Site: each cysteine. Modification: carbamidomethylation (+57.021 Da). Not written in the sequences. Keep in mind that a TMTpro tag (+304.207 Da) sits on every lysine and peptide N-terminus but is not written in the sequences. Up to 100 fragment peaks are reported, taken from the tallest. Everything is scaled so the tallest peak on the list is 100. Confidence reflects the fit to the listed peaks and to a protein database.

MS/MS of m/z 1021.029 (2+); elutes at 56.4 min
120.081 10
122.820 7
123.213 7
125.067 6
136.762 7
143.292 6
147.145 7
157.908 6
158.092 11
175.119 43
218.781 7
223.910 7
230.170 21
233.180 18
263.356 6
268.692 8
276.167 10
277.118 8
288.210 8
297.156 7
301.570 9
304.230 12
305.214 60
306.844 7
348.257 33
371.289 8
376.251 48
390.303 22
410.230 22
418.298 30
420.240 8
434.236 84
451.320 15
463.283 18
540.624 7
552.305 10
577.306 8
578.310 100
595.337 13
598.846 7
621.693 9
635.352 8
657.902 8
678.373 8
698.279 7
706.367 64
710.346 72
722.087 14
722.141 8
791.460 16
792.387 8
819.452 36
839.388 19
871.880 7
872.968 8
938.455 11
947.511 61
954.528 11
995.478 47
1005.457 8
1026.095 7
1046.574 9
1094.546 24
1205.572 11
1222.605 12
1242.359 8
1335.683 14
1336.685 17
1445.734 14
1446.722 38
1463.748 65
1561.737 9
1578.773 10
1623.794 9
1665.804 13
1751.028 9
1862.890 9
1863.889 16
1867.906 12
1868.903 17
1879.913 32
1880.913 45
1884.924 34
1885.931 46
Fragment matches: 175.119 (y1 +R); 276.167 (y2 +T); 434.236 (y4 +AS); 710.346 (y6 +FE); 839.388 (y7 +E); 938.455 (y8 +V); 995.478 (y9 +G); 1094.546 (y10 +V); 1222.605 (y11 +Q); 1335.683 (y12 +L); 1463.748 (y13 +Q); 1578.773 (y14 +D); 1665.804 (y15 +S); 376.251 (b1 +A); 463.283 (b2 +S); 578.310 (b3 +D); 706.367 (b4 +Q); 819.452 (b5 +L); 947.511 (b6 +Q); 1046.574 (b7 +V); 158.092 (y1-NH3); 1205.572 (y11-NH3); 1445.734 (y13-H2O); 1446.722 (y13-NH3); 1561.737 (y14-NH3); 348.257 (a1); 678.373 (a4); 791.460 (a5); 277.118 (internal EF); 120.081 (immonium F); 305.214 (tag ion); 1336.685 (y12 M+1)
Peptide: ASDQLQVGVEFEASTR, 99%
Molecular formula: C81[13C]7H142N22[15N]2O31
Theoretical neutral mass: 2040.0448 Da
Share of listed intensity explained: 61%
Bonds covered: 13 of 15
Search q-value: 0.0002
Source protein: Mitochondrial import receptor subunit TOM40 homolog (Tomm40, Q75Q40)
Taxon: Rattus norvegicus
Observed mass: 2040.043 Da

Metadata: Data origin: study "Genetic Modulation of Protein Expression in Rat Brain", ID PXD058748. Sample: Rattus norvegicus. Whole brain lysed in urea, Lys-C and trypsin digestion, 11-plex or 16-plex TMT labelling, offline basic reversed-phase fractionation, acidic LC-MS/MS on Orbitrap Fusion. The protease here was trypsin. The instrument in this experiment was Orbitrap Fusion; ions were fragmented by HCD.